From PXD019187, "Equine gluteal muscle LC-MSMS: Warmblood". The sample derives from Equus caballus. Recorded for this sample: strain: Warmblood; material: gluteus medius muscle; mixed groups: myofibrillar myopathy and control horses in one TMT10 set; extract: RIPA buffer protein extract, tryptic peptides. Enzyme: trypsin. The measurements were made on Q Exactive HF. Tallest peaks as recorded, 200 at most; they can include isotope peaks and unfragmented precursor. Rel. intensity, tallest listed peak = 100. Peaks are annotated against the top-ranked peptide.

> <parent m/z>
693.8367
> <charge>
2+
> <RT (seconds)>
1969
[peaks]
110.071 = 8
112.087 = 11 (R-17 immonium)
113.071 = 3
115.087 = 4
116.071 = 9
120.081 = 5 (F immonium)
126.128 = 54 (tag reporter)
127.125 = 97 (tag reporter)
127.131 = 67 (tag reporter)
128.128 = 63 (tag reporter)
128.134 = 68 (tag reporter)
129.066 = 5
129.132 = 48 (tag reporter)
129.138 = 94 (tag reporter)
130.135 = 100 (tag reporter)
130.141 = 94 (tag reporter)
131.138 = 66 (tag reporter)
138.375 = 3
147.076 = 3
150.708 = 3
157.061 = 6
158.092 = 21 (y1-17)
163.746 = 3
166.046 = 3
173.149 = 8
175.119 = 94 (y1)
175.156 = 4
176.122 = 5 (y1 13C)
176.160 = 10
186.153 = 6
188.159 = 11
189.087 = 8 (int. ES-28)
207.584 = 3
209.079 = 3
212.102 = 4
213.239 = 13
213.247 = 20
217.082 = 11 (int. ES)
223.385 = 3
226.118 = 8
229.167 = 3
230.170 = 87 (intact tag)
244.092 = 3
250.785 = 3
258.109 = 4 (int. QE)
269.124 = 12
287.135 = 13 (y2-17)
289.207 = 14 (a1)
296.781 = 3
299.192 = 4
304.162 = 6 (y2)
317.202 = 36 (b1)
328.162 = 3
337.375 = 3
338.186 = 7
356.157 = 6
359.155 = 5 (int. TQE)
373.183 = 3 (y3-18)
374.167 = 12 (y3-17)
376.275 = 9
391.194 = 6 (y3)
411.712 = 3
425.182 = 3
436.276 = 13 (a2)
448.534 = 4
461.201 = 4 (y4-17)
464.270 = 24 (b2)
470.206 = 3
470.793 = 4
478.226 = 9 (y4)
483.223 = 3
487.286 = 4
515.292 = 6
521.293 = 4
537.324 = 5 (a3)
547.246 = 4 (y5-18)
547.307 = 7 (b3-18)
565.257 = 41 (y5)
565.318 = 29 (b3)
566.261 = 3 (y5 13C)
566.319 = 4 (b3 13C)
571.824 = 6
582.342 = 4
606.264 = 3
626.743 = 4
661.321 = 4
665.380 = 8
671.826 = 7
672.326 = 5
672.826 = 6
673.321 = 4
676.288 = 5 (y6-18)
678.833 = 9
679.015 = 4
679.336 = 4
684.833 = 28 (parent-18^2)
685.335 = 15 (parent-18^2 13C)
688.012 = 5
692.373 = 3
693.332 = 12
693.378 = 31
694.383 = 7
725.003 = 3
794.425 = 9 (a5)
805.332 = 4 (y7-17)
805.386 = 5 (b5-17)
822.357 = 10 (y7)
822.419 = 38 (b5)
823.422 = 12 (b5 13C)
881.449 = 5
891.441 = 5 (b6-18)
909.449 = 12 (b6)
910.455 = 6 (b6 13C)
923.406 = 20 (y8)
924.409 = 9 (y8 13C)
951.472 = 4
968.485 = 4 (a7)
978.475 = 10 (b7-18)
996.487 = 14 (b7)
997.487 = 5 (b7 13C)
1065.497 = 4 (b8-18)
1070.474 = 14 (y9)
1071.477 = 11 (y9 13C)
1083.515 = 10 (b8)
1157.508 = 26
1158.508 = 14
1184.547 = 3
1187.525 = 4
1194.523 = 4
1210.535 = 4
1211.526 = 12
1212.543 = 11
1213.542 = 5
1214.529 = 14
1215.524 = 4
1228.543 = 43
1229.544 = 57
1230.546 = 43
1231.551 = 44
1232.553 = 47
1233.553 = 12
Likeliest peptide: [+229.1629]-SFTQESSSER
Chance of being right: 0.99
Modifications: a TMT 6/10/11-plex tag on the N-terminus
Molecular formula: C54[13C]4H92N15[15N]O23
Theoretical neutral mass: 1385.6626 Da
Error: -2.7 ppm
Matched intensity: 67%
Bond coverage: 8 of 9
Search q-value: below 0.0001
Protein: Myomesin 2 (MYOM2, F7AS17)
Species: Equus caballus
Observed mass: 1385.659 Da
Stretches of unproven order: Q4-E5